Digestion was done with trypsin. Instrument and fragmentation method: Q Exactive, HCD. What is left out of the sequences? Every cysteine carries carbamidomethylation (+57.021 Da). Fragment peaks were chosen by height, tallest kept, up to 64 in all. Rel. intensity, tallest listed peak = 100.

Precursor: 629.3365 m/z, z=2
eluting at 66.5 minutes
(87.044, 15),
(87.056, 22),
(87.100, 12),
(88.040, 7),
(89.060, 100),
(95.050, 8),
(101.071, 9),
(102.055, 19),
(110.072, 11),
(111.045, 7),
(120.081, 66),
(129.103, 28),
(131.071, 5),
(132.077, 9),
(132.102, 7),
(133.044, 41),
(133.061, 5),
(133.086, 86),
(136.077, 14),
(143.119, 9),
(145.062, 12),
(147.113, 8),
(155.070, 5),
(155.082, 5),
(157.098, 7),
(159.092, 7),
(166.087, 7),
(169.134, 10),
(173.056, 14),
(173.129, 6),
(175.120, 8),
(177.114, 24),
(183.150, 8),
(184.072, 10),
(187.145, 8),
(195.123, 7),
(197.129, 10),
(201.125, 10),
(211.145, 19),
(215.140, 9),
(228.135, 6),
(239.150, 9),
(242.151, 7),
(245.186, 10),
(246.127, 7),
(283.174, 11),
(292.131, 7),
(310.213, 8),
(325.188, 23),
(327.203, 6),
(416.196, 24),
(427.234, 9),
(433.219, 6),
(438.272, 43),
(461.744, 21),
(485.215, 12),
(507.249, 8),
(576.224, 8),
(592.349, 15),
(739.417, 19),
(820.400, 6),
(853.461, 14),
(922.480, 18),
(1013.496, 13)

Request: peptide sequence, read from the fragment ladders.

Precursor m/z = 629.3365, charge = 2+, neutral mass = 1256.658 Da.

y series, reading in from the C-terminus, initial value water plus a proton (19.018):
y1 132.102: +113.084 = L/I
y2 245.186: +113.084 = L/I
y 820.400: +575.214 = a gap (residues unknown)
Between the last y ion and the whole peptide (MH+): 437.27 = a gap (residues unknown)

b ions read from the N-terminal end; the starting point is a proton (1.007):
b2 211.145: +210.138 = a gap consistent with L/I + P
b3 310.213: +99.068 = V
b4 438.272: +128.059 = Q
b6 592.349: +154.077 = a gap consistent with G + P
b7 739.417: +147.068 = F
b8 853.461: +114.044 = N
b9 1013.496: +160.035 = C(+57.02)
Remaining mass between the last b ion and MH+ - H2O: 226.16 = a mass that would fit L/I + L/I

From these steps alone: <210.138>VQ<154.077>FNCLL. Each L may be isoleucine.

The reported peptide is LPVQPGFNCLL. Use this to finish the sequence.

210.138 = LP (calculated 210.137)
154.077 = PG (calculated 154.074)
Calculated mass 1256.659 Da; observed 1256.658 Da.

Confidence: 99%
Marked peaks: immonium N at 87.06, immonium Q at 101.07, immonium F at 120.08, y1 at 132.10, immonium C(cam) at 133.04, a2 at 183.15, b2 at 211.15, y2 at 245.19, b3 at 310.21, internal-PVQ at 325.19, internal-PGFN at 416.20, b4 at 438.27, internal-PGFNC at 576.22, b6 at 592.35, b7 at 739.42, y7 at 820.40, b8 at 853.46, b9 at 1013.50